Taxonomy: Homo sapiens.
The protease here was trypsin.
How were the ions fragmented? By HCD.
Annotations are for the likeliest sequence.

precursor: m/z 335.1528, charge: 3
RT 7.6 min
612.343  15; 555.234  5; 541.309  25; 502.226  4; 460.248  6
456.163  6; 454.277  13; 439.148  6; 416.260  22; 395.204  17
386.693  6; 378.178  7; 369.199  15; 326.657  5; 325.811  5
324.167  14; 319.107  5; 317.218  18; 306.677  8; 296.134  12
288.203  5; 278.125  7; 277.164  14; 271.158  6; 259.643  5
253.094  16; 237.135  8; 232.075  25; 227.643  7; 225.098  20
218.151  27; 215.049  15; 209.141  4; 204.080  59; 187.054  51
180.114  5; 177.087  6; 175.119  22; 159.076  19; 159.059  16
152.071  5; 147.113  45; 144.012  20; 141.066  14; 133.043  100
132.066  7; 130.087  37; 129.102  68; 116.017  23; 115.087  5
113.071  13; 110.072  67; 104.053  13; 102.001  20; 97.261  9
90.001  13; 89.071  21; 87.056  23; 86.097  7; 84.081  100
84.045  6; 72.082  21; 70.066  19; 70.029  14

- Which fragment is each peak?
  72.082 (Imm-V), 84.081 (Imm-K-NH3), 110.072 (Imm-H), 129.102 (y1-H2O), 130.087 (y1-NH3), 133.043 (a1), 147.113 (y1), 204.080 (a2), 218.151 (y2), 227.643 (y4^2+), 232.075 (b2), 271.158 (y5^2+), 278.125 (internal ASH-H2O), 296.134 (internal ASH), 306.677 (y6^2+), 317.218 (y3), 319.107 (internal C[+57.0215]AS), 324.167 (internal SHV), 378.178 (y7-NH3^2+), 386.693 (y7^2+), 395.204 (internal ASHV), 454.277 (y4), 456.163 (internal C[+57.0215]ASH), 502.226 (p^2+), 541.309 (y5), 612.343 (y6)

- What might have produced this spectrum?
  C[+57.0215]AC[+57.0215]ASHVAK (confidence 99%)

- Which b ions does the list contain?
  b2.

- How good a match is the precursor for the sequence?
  Error in ppm: -0.9 (calculated m/z 335.1531).